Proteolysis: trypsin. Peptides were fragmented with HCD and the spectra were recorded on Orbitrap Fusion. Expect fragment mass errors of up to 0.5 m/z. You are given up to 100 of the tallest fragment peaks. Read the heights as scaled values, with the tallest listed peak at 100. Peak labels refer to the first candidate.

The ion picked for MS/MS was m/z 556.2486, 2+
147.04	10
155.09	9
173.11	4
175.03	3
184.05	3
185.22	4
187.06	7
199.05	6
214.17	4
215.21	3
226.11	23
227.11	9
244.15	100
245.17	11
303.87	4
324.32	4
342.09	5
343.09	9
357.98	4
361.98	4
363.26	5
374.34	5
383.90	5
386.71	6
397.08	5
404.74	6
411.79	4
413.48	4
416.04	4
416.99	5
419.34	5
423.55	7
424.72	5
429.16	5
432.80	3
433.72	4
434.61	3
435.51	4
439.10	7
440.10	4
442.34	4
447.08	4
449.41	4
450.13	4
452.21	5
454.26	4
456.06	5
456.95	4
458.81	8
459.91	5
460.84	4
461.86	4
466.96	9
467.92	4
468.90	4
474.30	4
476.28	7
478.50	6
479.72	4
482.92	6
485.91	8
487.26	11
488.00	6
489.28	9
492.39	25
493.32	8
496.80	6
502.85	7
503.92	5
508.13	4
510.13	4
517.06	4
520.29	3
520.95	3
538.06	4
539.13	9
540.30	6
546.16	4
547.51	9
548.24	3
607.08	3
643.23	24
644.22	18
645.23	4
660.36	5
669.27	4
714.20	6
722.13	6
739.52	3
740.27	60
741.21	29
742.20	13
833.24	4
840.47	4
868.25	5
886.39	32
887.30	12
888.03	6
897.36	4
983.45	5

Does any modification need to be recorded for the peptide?
None.

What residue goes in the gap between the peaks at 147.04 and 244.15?
For a gap of 97.11, the match is proline (P), with residue mass 97.05.

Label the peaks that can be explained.
y1 +K = 147.04 | y2 +P = 244.15 | y6 = 660.36 | y8 +PE = 886.39 | y9 +P = 983.45 | y9^2 = 492.39 | b3 +AGP = 226.11 | b5 +PE = 452.21 | y6-17 = 643.23 | precursor-18^2 = 547.51 | y8+i = 887.30

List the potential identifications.
  AGPPEDEGDPK | 98%

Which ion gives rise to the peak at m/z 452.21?
Identity of m/z 452.21: b5 - the first 5 residues (AGPPE), charge 1+.

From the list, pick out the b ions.
b3 and b5.

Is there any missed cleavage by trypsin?
No, none.

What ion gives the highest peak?
Ion y2 is the peak at m/z 244.15: the last 2 residues (PK), charge 1+.